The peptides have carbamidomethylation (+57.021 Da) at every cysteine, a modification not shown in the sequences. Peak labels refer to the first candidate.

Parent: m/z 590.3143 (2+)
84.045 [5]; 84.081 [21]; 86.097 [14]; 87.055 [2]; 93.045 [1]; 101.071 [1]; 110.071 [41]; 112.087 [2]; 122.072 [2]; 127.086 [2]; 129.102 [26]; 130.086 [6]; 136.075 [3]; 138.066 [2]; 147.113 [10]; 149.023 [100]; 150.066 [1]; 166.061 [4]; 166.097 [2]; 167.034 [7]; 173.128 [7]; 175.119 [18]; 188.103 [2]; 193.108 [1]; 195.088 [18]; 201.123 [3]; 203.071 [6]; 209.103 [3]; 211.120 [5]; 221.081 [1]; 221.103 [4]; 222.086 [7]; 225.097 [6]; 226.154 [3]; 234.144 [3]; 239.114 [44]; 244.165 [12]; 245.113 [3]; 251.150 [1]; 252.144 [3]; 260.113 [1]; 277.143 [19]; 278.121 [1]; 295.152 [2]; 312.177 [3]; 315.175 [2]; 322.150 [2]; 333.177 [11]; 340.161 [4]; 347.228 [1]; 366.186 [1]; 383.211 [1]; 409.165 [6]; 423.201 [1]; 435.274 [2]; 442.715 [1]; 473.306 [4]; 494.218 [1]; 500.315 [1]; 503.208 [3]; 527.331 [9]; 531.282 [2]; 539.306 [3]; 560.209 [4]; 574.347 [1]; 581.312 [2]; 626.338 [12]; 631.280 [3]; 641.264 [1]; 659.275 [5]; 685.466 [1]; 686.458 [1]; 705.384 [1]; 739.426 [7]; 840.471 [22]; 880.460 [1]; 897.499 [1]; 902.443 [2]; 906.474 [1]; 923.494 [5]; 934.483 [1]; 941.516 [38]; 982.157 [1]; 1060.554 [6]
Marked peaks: y1 +R at 175.119, y2 +H at 312.177, y3 +A at 383.211, y5 +GV at 539.306, y6 +S at 626.338, y7 +I at 739.426, y8 +T at 840.471, y9 +T at 941.516, b2 +TH at 239.114, b3 +T at 340.161, y2-NH3 at 295.152, y3-NH3 at 366.186, y9-H2O at 923.494, y10-H2O at 1060.554, y10-NH3²⁺ at 531.282, b2-H2O at 221.103, b3-H2O at 322.150, b4-H2O at 423.201, a2 at 211.120, parent-H2O²⁺ at 581.312, imm L/I at 86.097, imm H at 110.071, imm R-NH3 at 112.087
Call: THTTISGVAHR [0.99]
Modified residues: none; Chemical formula: C49H82N18O16; Precursor error: -1.3 ppm

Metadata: The sample was taken from Schistosoma mansoni. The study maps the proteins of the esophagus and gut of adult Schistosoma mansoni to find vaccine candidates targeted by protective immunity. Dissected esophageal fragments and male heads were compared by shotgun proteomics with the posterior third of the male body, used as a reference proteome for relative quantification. Experimental condition: material: male posterior third (back end); time: adult, 45 days after mouse infection; sex: male. The peptides result from digestion with trypsin.